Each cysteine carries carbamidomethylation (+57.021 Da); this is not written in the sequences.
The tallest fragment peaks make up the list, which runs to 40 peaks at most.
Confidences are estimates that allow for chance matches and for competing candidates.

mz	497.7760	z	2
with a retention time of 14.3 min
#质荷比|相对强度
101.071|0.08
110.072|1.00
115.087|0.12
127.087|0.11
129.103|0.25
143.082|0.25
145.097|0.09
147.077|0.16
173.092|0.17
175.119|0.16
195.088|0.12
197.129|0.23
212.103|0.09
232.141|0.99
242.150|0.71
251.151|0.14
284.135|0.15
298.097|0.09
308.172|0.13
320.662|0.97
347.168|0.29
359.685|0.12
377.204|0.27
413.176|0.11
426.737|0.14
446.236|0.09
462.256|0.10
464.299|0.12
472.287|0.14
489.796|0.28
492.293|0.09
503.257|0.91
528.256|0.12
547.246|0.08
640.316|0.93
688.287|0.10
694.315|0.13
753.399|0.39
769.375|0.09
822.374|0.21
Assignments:
110.072  immonium H
115.087  a2
143.082  b2
175.119  y1
195.088  int. HG
232.141  y2
242.150  b3
251.151  int. LH
308.172  int. LHG
320.662  y6(2+)
347.168  y3
377.204  y7(2+)
426.737  y8(2+)
446.236  y4
462.256  y9(2+)
464.299  a5
492.293  b5
503.257  y5
640.316  y6
753.399  y7
First choice: AAVLHGVN(deam)GR - 0.99
Modifications: deamidation on N8
Elemental formula: C42H71N15O13
Calculated monoisotopic mass: 993.5356 Da
Error: +1.9 ppm
Backbone bonds with an ion: 9 of 9
Measured neutral mass: 993.537 Da

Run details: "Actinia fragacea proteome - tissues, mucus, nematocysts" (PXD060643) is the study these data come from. In terms of species, the sample is from Actinia fragacea. Recorded for this sample: extract: SDT buffer protein extract, trypsin digest. The proteins had been digested by trypsin. Instrument: Q Exactive HF, HCD.